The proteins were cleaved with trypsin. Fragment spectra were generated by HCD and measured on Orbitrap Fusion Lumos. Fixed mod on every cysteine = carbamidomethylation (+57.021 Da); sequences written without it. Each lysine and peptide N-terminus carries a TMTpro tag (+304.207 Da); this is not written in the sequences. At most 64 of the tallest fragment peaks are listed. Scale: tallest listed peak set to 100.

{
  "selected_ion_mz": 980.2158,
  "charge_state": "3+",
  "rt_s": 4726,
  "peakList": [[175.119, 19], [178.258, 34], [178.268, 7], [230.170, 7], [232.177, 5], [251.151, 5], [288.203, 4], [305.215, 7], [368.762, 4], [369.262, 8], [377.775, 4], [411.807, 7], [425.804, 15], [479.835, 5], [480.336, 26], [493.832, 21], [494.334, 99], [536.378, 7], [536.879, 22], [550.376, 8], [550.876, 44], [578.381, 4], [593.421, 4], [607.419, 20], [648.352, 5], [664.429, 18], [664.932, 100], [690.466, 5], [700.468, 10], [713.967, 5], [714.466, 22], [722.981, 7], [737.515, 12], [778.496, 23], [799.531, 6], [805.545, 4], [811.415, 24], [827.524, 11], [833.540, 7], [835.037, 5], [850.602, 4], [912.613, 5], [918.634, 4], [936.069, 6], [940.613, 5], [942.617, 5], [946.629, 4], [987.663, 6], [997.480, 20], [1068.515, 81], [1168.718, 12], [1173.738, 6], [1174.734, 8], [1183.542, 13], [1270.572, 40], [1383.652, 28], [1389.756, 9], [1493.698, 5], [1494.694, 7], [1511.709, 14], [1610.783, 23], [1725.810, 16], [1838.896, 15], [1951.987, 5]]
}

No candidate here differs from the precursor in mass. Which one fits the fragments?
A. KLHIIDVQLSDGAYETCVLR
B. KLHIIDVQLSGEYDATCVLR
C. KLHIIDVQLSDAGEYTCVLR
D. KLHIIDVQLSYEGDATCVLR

Option C: KLHIIDVQLSDAGEYTCVLR. Totals of matched b and y ions: 25 for A, 24 for B, 27 for C and 23 for D.

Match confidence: 99%
Explained peaks: [(175.12, "y1+"), (288.20, "y2+"), (648.35, "y5+"), (811.42, "y6+"), (997.48, "y8+"), (1068.52, "y9+"), (1183.54, "y10+"), (1270.57, "y11+"), (1383.65, "y12+"), (1511.71, "y13+"), (1610.78, "y14+"), (1725.81, "y15+"), (1838.90, "y16+"), (1951.99, "y17+"), (737.52, "b1+"), (369.26, "b1++"), (850.60, "b2+"), (425.80, "b2++"), (987.66, "b3+"), (494.33, "b3++"), (550.88, "b4++"), (607.42, "b5++"), (664.93, "b6++"), (714.47, "b7++"), (778.50, "b8++"), (835.04, "b9++"), (936.07, "b11++"), (1493.70, "y13-H2O+"), (1494.69, "y13-NH3+"), (251.15, "int LH"), (305.22, "intact tag")]